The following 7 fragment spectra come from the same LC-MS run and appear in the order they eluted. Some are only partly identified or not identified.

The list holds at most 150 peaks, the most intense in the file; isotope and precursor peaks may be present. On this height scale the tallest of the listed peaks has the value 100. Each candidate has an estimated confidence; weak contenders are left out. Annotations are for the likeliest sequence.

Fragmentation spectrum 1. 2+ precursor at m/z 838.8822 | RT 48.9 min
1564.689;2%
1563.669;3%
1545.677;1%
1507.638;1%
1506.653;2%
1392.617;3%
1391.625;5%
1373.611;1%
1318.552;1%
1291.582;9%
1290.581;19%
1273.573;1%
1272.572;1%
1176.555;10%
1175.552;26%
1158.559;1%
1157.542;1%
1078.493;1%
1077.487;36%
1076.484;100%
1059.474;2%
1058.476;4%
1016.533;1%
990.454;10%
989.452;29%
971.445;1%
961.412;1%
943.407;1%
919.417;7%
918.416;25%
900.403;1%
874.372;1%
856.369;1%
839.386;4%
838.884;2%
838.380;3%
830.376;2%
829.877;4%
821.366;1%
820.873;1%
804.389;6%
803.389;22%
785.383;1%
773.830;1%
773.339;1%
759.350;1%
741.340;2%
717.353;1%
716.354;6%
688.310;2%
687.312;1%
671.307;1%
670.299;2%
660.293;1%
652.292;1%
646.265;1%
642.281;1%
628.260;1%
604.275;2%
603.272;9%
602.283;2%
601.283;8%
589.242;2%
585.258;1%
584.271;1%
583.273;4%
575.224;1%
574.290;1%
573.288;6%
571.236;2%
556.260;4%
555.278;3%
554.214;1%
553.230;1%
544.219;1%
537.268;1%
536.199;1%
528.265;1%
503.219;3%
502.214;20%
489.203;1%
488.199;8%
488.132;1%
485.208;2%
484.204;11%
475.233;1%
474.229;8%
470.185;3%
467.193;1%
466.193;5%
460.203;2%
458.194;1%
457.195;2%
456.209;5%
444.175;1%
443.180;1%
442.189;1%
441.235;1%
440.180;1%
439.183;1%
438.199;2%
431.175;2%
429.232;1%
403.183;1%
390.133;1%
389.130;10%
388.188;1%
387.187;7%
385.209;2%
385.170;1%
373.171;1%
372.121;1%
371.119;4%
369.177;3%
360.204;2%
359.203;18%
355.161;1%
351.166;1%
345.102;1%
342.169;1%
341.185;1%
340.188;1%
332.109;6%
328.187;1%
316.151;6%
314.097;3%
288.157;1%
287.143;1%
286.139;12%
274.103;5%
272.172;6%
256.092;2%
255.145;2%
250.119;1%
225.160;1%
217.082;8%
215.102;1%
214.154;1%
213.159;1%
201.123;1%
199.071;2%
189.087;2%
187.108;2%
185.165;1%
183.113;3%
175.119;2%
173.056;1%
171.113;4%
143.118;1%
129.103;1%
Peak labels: -
Best match: none found

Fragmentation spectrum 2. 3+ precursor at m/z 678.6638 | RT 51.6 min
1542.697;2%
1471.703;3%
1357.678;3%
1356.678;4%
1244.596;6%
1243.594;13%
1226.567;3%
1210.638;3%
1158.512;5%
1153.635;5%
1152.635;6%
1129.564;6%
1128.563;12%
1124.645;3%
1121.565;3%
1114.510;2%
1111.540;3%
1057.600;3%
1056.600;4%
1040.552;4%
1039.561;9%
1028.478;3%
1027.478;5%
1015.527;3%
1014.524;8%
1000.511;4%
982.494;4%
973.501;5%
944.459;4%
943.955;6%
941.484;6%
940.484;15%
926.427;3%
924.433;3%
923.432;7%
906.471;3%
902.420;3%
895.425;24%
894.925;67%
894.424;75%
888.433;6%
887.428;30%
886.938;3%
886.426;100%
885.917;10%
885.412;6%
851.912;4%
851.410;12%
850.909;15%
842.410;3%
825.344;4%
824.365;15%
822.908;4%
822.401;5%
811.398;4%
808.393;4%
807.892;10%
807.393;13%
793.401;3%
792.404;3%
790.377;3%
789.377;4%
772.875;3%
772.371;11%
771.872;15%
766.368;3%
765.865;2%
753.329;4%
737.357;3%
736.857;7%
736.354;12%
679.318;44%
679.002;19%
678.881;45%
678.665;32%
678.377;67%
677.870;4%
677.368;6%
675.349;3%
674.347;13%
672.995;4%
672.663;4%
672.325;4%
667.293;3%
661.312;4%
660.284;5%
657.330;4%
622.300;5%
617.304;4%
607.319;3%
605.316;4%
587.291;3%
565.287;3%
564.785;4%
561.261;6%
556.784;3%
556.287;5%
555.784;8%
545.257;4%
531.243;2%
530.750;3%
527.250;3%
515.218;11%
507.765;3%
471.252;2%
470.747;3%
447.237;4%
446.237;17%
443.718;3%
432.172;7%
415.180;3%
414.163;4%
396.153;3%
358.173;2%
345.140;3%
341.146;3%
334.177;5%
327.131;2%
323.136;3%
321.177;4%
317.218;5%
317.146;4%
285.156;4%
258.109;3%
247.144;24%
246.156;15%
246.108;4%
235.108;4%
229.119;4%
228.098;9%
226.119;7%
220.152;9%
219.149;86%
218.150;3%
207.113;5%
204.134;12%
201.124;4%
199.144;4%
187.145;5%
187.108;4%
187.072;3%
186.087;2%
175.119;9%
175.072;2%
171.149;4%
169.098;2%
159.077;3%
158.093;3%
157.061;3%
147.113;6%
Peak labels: y(1) 147.113; y(3) 321.177; y(10)²⁺ 530.750; b(9)²⁺ 555.784; b(9)²⁺ 13C 556.287; b(9)²⁺ 13C2 556.784; b(10)²⁺ 605.316; precursor-H2O³⁺ 672.325; precursor-H2O³⁺ 13C 672.663; precursor-H2O³⁺ 13C2 672.995; y(7) 753.329; y(14)²⁺ 765.865; y(14)²⁺ 13C 766.368; y(15)²⁺ 822.401; y(15)²⁺ 13C 822.908; y(8) 824.365; y(9) 923.432; y(9) 13C 924.433; b(17)²⁺ 943.955; b(17)²⁺ 13C 944.459; b(8) 973.501
Best match: M[Oxidation]NKLELVEHVASETDSSK with an M+1 precursor
Posterior probability: 45%

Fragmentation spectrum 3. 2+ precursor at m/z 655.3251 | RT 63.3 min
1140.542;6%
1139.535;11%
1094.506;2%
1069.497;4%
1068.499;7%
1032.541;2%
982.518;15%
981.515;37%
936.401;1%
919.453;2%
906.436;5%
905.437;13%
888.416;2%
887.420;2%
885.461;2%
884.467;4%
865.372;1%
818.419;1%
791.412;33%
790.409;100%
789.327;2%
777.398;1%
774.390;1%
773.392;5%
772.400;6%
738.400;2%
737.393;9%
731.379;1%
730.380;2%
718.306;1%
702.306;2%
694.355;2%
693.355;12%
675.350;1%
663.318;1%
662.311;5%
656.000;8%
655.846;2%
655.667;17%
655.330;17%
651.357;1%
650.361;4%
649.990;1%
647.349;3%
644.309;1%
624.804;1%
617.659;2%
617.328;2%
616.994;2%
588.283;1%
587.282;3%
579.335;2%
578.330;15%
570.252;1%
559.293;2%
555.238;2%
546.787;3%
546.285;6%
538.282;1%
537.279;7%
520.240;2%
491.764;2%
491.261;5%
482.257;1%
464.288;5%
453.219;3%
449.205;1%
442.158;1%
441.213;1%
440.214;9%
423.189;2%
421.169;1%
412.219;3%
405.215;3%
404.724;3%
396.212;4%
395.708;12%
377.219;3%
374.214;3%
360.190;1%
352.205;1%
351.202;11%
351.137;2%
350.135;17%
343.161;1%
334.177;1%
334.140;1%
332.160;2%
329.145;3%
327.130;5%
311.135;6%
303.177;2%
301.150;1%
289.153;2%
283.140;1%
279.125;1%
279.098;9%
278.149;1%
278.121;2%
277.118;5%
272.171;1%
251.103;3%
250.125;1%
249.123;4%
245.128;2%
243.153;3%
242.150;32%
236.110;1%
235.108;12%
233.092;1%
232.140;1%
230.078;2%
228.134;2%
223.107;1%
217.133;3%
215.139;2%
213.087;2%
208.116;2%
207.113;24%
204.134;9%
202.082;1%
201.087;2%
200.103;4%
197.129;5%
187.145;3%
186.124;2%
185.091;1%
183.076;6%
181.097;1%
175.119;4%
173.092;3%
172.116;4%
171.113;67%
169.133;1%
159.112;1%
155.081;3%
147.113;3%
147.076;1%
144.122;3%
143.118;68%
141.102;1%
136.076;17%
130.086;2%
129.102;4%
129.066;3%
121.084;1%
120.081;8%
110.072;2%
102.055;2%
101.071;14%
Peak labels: F immonium 120.081; F immonium 13C 121.084; y(1)-H2O 129.102; y(1)-NH3 130.086; Y immonium 136.076; a(2) 143.118; a(2) 13C 144.122; y(1) 147.113; b(2) 171.113; b(2) 13C 172.116; internal-DP-CO 185.091; y(2)-H2O 186.124; internal-N[Deamidated]N-CO 202.082; y(2) 204.134; internal-AY-CO 207.113; internal-AY-CO 13C 208.116; internal-DP 213.087; internal-NI 228.134; internal-N[Deamidated]N 230.078; internal-AY 235.108; internal-AY 13C 236.110; b(3) 242.150; b(3) 13C 243.153; internal-YD-CO 251.103; internal-YD 279.098; internal-PN[Deamidated]N 327.130; y(3)-NH3 334.177; internal-N[Deamidated]NI 343.161; internal-AYD 350.135; internal-AYD 13C 351.137; y(3) 351.202; y(3) 13C 352.205; a(4) 377.219; y(7)²⁺ 395.708; y(7)²⁺ 13C 396.212; b(4) 405.215; internal-PN[Deamidated]NI 440.214; internal-DPN[Deamidated]N 442.158; internal-VAYD 449.205; y(8)²⁺ 453.219; y(4) 464.288; b(5) 520.240; y(5) 578.330; y(5) 13C 579.335; internal-PN[Deamidated]NIF 587.282; internal-PN[Deamidated]NIF 13C 588.283; y(6) 693.355; y(6) 13C 694.355; y(7) 790.409; y(7) 13C 791.412; y(8)-H2O 887.420; y(8)-H2O 13C 888.416; y(8) 905.437; y(8) 13C 906.436; y(9) 1068.499; y(9) 13C 1069.497; y(10) 1139.535; y(10) 13C 1140.542
Best match: AVAYDPN[Deamidated]NIFGK
Posterior probability: 95%
Alternative assignments: AVAYDPNN[Deamidated]IFGK (prob. 5%)
The doubt is over which residue is modified.
Formula: C60H88N14O19

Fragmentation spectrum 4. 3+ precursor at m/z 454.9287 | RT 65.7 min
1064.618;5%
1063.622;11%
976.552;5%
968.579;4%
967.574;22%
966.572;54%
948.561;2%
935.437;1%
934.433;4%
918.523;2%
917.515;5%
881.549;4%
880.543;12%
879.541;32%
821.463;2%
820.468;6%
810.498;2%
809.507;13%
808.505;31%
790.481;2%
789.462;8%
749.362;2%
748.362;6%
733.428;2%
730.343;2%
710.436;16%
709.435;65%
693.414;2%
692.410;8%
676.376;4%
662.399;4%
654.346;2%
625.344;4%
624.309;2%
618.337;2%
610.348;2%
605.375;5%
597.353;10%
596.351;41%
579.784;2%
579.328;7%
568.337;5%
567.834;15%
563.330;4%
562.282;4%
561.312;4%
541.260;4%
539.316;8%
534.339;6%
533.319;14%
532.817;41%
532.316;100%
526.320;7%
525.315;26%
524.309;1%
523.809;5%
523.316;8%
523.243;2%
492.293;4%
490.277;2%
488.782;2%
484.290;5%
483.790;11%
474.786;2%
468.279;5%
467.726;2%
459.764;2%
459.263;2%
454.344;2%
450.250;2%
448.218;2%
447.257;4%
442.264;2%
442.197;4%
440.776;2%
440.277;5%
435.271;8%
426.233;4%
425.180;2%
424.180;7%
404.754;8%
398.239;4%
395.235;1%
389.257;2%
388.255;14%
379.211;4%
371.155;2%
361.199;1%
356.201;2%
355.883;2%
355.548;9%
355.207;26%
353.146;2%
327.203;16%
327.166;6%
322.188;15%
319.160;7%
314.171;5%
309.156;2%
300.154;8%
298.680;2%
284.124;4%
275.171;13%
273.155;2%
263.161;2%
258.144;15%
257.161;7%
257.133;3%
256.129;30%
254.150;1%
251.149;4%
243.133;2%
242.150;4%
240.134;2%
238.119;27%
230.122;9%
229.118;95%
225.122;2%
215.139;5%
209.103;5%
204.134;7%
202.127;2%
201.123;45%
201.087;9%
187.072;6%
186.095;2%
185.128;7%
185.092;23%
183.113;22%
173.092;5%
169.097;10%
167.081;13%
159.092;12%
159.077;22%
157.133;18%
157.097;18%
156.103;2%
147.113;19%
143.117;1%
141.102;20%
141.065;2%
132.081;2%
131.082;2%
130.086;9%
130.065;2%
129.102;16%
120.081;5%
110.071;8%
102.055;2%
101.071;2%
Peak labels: -
Best match: none found

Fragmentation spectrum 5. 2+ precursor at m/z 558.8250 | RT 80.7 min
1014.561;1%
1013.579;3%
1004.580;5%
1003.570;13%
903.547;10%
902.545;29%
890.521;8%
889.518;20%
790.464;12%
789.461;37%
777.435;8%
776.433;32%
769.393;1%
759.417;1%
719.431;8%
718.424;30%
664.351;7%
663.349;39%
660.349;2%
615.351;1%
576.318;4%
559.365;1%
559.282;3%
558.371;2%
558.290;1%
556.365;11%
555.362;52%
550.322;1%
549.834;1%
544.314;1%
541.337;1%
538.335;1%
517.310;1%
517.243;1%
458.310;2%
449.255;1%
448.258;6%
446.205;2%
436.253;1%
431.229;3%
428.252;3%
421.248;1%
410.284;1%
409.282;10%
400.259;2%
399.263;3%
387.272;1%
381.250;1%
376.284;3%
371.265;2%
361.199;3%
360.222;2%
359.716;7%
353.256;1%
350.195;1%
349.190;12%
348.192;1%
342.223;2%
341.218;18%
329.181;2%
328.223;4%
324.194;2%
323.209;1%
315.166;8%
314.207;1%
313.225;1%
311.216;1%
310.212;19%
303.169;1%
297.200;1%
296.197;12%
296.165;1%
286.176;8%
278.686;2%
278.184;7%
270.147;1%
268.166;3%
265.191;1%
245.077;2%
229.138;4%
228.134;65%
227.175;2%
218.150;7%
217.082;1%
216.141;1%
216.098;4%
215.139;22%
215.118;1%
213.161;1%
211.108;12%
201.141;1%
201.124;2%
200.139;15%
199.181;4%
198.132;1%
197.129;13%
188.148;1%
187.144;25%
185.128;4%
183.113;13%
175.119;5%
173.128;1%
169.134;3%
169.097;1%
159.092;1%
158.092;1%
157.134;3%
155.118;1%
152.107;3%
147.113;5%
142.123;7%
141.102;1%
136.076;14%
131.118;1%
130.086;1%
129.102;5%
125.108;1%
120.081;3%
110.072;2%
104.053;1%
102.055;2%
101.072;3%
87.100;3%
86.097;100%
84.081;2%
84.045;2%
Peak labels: Q-NH3 immonium 84.045; K-NH3 immonium 84.081; L/I immonium 86.097; L/I immonium 13C 87.100; Q immonium 101.072; M immonium 104.053; y(1)-H2O 129.102; y(1)-NH3 130.086; y(1) 147.113; internal-LL-CO 199.181; a(2) 200.139; y(2)-NH3 201.124; a(2) 13C 201.141; b(2)-NH3 211.108; internal-SQ 216.098; y(2) 218.150; internal-LL 227.175; b(2) 228.134; b(2) 13C 229.138; internal-LLS-H2O 296.197; internal-LLS-H2O 13C 297.200; a(3) 313.225; internal-LLS 314.207; internal-SQV 315.166; b(3)-H2O 323.209; b(3)-NH3 324.194; internal-LSQ 329.181; b(3) 341.218; b(3) 13C 342.223; y(3) 349.190; y(3) 13C 350.195; internal-NLLS 428.252; y(4)-NH3 431.229; y(8)-H2O²⁺ 436.253; internal-SQVM 446.205; y(4) 448.258; b(5) 541.337; y(5) 576.318; y(6) 663.349; y(6) 13C 664.351; y(7) 776.433; y(7) 13C 777.435; y(8) 889.518; y(8) 13C 890.521
Best match: LNLLSQVMAK
Posterior probability: 99%
Formula: C49H89N13O14S

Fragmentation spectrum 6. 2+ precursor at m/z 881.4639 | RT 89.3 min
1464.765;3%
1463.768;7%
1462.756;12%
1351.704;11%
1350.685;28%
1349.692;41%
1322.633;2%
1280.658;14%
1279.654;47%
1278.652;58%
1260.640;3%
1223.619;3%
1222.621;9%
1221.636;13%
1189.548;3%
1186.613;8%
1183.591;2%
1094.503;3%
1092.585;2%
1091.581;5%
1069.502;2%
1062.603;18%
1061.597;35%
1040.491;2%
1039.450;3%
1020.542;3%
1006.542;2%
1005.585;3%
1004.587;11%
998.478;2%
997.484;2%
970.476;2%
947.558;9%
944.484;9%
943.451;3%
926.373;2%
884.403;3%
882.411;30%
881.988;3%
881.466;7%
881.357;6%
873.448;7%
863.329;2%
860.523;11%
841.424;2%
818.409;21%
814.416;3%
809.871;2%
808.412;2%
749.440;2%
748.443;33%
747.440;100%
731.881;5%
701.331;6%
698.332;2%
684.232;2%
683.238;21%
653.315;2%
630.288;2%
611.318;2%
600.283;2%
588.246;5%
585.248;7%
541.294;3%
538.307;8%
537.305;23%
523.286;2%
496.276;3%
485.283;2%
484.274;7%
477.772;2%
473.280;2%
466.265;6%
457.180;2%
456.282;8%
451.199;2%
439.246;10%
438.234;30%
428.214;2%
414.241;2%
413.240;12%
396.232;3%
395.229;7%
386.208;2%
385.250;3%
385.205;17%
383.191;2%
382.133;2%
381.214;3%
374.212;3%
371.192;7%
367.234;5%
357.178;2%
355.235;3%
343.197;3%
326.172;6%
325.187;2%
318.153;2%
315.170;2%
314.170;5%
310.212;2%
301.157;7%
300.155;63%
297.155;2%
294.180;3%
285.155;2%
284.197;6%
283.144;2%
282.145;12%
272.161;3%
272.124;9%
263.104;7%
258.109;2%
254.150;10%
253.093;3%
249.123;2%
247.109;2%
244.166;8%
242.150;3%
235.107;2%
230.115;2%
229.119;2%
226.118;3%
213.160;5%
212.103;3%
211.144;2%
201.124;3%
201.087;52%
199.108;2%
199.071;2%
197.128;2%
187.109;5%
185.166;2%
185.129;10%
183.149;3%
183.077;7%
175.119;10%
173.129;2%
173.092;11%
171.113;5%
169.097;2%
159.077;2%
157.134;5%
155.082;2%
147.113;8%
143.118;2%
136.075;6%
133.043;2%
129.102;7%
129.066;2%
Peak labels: -
Best match: no reliable match

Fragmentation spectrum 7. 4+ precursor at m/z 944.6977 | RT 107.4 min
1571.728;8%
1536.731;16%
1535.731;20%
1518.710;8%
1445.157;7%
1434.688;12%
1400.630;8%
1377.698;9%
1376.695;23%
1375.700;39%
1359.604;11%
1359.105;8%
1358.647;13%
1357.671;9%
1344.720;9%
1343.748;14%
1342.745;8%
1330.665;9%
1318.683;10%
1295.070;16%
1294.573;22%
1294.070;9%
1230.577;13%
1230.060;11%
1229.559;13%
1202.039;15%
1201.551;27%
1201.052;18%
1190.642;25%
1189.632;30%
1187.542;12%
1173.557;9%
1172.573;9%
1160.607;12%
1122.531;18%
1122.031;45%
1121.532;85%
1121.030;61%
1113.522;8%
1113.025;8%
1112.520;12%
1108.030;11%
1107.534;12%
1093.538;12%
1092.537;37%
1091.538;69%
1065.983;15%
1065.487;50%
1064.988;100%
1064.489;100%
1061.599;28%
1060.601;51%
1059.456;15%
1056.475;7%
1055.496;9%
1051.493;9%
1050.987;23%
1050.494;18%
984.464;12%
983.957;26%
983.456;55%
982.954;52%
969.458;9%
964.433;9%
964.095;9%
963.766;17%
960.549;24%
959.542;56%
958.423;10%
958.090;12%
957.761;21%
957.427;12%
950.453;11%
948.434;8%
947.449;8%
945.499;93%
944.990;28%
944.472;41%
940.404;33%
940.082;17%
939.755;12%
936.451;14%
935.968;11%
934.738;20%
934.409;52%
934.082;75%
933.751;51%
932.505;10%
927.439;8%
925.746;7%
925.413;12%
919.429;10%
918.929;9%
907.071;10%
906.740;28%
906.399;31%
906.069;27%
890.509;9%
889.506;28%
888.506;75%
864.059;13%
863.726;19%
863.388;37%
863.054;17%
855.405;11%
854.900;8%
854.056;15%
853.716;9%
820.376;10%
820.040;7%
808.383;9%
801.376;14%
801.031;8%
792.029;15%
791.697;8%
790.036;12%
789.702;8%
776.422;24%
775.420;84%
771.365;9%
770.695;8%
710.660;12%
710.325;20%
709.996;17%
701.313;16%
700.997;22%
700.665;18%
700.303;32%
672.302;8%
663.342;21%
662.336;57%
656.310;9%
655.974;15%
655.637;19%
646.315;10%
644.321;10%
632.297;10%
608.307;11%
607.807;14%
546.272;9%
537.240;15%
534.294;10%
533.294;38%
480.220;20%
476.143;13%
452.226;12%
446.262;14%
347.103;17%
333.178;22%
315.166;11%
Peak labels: -
Best match: none found

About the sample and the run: Taxonomy: Methylocystis hydrogenophila. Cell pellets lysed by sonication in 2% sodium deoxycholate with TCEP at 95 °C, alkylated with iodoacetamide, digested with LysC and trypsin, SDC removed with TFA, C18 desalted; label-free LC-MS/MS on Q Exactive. Recorded for this sample: strain: SC2; material: cells. Digestion was done with trypsin. The mass spectrometer used for acquisition was Q Exactive.